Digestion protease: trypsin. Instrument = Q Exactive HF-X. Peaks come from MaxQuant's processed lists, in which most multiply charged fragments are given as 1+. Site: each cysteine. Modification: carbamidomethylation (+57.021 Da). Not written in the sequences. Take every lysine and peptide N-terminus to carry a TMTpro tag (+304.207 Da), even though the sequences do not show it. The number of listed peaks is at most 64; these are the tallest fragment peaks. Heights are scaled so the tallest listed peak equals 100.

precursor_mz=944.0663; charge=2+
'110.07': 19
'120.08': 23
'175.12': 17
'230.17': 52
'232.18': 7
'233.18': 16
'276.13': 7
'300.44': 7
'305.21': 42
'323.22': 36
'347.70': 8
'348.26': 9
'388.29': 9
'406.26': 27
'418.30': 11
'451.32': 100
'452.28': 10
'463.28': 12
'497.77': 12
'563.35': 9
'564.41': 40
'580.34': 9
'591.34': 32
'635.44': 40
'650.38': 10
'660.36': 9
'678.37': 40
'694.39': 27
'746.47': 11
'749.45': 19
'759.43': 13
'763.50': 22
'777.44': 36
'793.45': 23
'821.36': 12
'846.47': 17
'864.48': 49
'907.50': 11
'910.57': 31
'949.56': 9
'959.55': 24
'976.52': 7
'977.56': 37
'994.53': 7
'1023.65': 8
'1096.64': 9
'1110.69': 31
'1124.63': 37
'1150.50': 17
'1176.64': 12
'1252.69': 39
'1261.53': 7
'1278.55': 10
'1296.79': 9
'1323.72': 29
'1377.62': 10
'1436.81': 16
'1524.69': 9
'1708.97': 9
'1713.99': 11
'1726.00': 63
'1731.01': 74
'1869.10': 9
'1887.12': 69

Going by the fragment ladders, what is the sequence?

At charge 2+, a precursor m/z of 944.0663 gives a neutral mass of 1886.118 Da.

y series, reading in from the C-terminus, initial value water plus a proton (19.018):
y1 451.32: +432.30 = K(+304.21)
y2 564.41: +113.09 = L/I
y3 635.44: +71.03 = A
y4 763.50: +128.06 = Q
y5 910.57: +147.07 = F
y6 1023.65: +113.08 = L/I
y7 1110.69: +87.04 = S
y9 1296.79: +186.10 = maybe S + V; order not shown
Beyond the last y ion, up to the whole peptide (MH+): 590.34 = an open gap

The b series goes from the N-terminus, and its starting value is a proton (1.007):
b1 406.26: +405.25 = T with the terminal +304.21
b2 463.28: +57.02 = G
b3 591.34: +128.06 = Q
b4 678.37: +87.03 = S
b5 777.44: +99.07 = V
b6 864.48: +87.04 = S
b7 977.56: +113.08 = L/I
b8 1124.63: +147.07 = F
b9 1252.69: +128.06 = Q
b10 1323.72: +71.03 = A
b11 1436.81: +113.09 = L/I
Mass difference, last b ion to MH+ minus H2O: 432.30 = K(+304.21)

The sequence assigned to this spectrum is TGQSVSLFQALK, and its computed mass is 1886.112 Da. The steps do not tell L from I, so the letters chosen there are not shown by the ladders.

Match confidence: 99%
Assigned peaks: 120.08 -> immonium F | 276.13 -> internal FQ | 305.21 -> tag ion | 406.26 -> b1 | 451.32 -> y1 | 463.28 -> b2 | 563.35 -> a3 | 564.41 -> y2 | 591.34 -> b3 | 635.44 -> y3 | 650.38 -> a4 | 660.36 -> b4-H2O | 678.37 -> b4 | 746.47 -> y4-NH3 | 749.45 -> a5 | 759.43 -> b5-H2O | 763.50 -> y4 | 777.44 -> b5 | 846.47 -> b6-H2O | 864.48 -> b6 | 910.57 -> y5 | 949.56 -> a7 | 959.55 -> b7-H2O | 977.56 -> b7 | 1023.65 -> y6 | 1096.64 -> a8 | 1110.69 -> y7 | 1124.63 -> b8 | 1252.69 -> b9 | 1296.79 -> y9 | 1323.72 -> b10 | 1436.81 -> b11 | 1887.12 -> p